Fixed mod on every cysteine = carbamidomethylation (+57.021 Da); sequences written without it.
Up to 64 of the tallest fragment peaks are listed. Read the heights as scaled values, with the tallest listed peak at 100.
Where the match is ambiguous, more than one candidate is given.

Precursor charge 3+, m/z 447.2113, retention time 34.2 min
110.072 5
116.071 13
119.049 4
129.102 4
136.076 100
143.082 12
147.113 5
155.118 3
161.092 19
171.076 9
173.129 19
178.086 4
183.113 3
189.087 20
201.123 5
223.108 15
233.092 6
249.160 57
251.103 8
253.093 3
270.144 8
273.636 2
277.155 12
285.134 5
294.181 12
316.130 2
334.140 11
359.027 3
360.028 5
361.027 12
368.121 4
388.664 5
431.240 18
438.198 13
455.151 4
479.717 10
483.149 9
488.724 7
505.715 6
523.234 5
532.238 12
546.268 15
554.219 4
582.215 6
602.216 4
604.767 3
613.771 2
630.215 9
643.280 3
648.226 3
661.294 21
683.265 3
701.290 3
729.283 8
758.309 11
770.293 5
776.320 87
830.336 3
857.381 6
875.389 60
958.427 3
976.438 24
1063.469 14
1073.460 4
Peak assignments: {"147.113": "y1 +K", "294.181": "y2 +F", "431.240": "y3 +H", "546.268": "y4 +D", "273.636": "y4++", "661.294": "y5 +D", "776.320": "y6 +D", "388.664": "y6++", "875.389": "y7 +V", "438.198": "y7++", "976.438": "y8 +T", "488.724": "y8++", "1063.469": "y9 +S", "532.238": "y9++", "613.771": "y10++ +Y", "277.155": "b2 +IY", "129.102": "y1-H2O", "643.280": "y5-H2O", "758.309": "y6-H2O", "857.381": "y7-H2O", "958.427": "y8-H2O", "479.717": "y8-H2O++", "523.234": "y9-H2O++", "604.767": "y10-H2O++", "249.160": "a2", "161.092": "int ST-CO", "171.076": "int ST-H2O", "173.129": "int TV-CO", "183.113": "int TV-H2O", "189.087": "int ST", "201.123": "int TV", "223.108": "int YS-CO", "233.092": "int YS-H2O", "251.103": "int YS", "253.093": "int DH", "285.134": "int HF", "368.121": "int DDH", "483.149": "int DDDH", "110.072": "H immonium", "136.076": "Y immonium"}
Best candidate: IYSTVDDDHFK
Conf.: confident, 99%
Could also be: -
Precursor error: +2.1 ppm
Matched intensity: 82%
Bond coverage: 10 of 10
Protein: Replication protein A 32 kDa subunit (RPA2, P15927)
Species: Homo sapiens
Order not shown by the fragments: none

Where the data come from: The analysed material came from Homo sapiens. Method used for fragmentation: HCD.